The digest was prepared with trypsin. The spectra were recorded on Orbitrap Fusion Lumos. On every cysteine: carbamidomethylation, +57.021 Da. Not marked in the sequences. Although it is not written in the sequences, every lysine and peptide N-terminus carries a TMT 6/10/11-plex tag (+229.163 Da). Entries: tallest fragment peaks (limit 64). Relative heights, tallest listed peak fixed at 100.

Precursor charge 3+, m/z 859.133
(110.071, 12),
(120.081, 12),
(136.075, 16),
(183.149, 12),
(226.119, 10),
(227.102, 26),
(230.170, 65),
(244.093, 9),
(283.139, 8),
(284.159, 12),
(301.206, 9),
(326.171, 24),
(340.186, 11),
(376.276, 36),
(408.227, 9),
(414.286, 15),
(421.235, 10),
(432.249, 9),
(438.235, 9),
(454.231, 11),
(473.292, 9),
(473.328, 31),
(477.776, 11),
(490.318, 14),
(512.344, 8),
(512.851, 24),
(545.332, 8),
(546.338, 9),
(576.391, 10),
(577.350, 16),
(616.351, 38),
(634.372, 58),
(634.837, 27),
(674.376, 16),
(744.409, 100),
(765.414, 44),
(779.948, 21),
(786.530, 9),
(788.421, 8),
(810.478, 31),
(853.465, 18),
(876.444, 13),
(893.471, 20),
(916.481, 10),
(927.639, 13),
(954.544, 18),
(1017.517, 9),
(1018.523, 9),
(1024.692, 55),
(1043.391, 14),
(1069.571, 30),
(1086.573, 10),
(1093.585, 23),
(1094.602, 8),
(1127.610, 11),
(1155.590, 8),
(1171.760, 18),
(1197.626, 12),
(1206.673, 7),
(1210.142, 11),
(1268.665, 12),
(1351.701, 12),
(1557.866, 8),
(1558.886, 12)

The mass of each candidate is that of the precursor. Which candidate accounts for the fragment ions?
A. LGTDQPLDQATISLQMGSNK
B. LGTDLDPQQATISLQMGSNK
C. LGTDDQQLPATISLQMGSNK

Answer: A, LGTDQPLDQATISLQMGSNK.

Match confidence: very strong, 99%
Matched peaks:
m/z 226.119: int. QP
m/z 230.170: whole tag
m/z 244.093: int. DQ
m/z 326.171: int. PLD
m/z 376.276: y1
m/z 438.235: y6-H2O^2
m/z 454.231: int. DQPL
m/z 473.292: y2-NH3
m/z 473.328: a3
m/z 490.318: y2
m/z 577.350: y3
m/z 616.351: b4
m/z 634.372: y4
m/z 744.409: b5
m/z 765.414: y5
m/z 876.444: y6-NH3
m/z 893.471: y6
m/z 954.544: b7
m/z 1069.571: b8
m/z 1093.585: y8
m/z 1197.626: b9
m/z 1206.673: y9
m/z 1268.665: b10
m/z 1351.701: b11-H2O